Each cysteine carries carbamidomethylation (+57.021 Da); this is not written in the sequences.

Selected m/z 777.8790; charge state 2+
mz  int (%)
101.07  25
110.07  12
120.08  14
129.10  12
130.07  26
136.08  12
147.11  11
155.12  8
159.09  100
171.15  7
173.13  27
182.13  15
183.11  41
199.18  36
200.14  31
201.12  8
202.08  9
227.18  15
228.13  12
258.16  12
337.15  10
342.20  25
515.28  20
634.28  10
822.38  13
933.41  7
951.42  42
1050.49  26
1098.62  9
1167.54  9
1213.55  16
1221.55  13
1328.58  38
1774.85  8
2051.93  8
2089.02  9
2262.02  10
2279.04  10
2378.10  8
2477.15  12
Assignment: LLDYVECFPDGVK 99%
Modified residues: only the fixed ones
Elemental formula: C71H107N15O22S
Theoretical neutral mass: 1553.7436 Da
Precursor mass error: -0.1 ppm
Share of listed intensity explained: 39%
Neutral mass: 1553.743 Da
Order not fixed by the main ion series: C7-F8, P9-V12
Peak labels: y(8) = 951.42, y(11) = 1328.58, a(2) = 199.18, y(9) = 1050.49, b(3) = 342.20, y(5) = 515.28, y(10) = 1213.55, b(2) = 227.18, Imm-F = 120.08, y(7) = 822.38, Imm-Y = 136.08, y(1)-H2O = 129.10, y(1) = 147.11, y(8)-H2O = 933.41

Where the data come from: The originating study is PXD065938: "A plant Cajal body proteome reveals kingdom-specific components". This sample is of Nicotiana benthamiana origin. Conditions of this sample: material: leaf nuclear fractions and isolated Cajal bodies; extract: fluorescence-activated sorted nuclei and particles, crosslink reversed; method: label-free, Orbitrap Exploris 480, top20 HCD; pooled peak list. Digestion was done with trypsin. Multiply charged fragments may be listed at their singly charged m/z, since the data were charge-deconvoluted.